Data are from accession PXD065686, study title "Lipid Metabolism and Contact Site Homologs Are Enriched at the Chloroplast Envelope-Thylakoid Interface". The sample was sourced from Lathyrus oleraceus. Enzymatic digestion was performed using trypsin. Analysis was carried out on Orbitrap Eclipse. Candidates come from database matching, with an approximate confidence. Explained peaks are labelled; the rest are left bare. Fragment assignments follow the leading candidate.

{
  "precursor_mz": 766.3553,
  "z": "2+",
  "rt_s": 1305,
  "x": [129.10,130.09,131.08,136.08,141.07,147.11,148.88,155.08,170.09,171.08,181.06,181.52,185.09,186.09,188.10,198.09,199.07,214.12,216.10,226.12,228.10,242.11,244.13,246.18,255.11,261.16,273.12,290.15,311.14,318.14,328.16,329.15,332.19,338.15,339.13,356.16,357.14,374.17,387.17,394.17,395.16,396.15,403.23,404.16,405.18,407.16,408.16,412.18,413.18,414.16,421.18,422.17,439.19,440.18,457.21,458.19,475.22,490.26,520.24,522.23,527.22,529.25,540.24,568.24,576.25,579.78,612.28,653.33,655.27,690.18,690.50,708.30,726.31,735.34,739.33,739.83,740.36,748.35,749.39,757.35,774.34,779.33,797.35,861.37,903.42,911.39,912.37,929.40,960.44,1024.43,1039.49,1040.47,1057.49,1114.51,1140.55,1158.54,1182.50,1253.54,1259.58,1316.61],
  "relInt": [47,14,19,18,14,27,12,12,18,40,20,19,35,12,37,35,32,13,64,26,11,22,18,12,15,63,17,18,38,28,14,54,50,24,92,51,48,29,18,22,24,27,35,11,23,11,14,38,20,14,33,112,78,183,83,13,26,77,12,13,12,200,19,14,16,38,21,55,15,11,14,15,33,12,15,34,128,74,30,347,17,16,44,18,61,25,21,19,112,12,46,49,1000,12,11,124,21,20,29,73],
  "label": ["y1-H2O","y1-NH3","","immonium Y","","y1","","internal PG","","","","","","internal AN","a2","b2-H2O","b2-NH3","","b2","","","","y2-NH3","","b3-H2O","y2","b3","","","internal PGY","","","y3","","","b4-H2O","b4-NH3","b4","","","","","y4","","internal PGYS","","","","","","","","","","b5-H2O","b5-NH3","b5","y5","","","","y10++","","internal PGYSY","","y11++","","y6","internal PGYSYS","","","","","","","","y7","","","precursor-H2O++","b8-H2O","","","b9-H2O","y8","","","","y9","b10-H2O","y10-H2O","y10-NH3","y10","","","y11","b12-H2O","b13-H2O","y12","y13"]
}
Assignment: QSGTTPGYSYSAANK
Reliability: confident, 99%
Other possibilities: n/a
Modifications: none | Formula: C65H98N18O25 | Precursor error: +0.7 ppm | Bonds covered: 13 of 14 | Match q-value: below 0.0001 | Measured neutral mass: 1530.696 Da